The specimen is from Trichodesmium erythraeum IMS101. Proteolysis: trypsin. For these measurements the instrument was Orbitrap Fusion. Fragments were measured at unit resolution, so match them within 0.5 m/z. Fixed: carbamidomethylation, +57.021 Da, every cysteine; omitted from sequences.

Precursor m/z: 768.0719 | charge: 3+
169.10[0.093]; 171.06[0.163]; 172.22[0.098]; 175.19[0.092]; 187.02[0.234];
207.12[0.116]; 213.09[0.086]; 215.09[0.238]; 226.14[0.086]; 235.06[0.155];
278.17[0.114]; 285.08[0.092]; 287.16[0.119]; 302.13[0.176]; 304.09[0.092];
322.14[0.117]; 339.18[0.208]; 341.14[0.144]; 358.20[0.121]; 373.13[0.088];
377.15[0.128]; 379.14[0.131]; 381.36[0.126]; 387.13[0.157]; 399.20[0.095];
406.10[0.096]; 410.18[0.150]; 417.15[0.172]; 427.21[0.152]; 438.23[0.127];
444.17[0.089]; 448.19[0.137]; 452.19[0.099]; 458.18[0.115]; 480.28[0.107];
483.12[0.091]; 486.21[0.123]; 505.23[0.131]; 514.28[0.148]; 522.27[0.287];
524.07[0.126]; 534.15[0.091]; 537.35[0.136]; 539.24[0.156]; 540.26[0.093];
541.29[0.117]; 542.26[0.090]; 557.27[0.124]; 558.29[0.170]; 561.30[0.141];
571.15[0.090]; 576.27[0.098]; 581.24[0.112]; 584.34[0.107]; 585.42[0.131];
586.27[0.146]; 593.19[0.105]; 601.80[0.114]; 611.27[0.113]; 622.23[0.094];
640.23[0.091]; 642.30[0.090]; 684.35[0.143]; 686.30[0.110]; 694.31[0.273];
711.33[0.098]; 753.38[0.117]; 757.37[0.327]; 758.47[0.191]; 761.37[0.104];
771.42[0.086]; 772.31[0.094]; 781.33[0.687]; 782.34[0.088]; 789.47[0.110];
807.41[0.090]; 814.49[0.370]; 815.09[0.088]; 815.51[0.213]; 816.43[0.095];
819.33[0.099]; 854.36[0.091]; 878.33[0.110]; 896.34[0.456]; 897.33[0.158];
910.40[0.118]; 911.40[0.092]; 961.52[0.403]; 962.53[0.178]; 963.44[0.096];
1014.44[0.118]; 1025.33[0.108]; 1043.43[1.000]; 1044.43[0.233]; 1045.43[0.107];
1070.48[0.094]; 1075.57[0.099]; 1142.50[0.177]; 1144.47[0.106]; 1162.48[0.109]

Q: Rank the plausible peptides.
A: DVSPSATIAQEEIFGPVLAVMK (confidence 99%)

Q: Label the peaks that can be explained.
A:
215.09	b2
278.17	y2
302.13	b3
377.15	y3
399.20	b4
448.19	y4
486.21	b5
539.24	b6-H2O
557.27	b6
561.30	y5
753.38	b8-H2O
757.37	y7
758.47	y7 isotope
771.42	b8
814.49	y8
961.52	y9
962.53	y9 isotope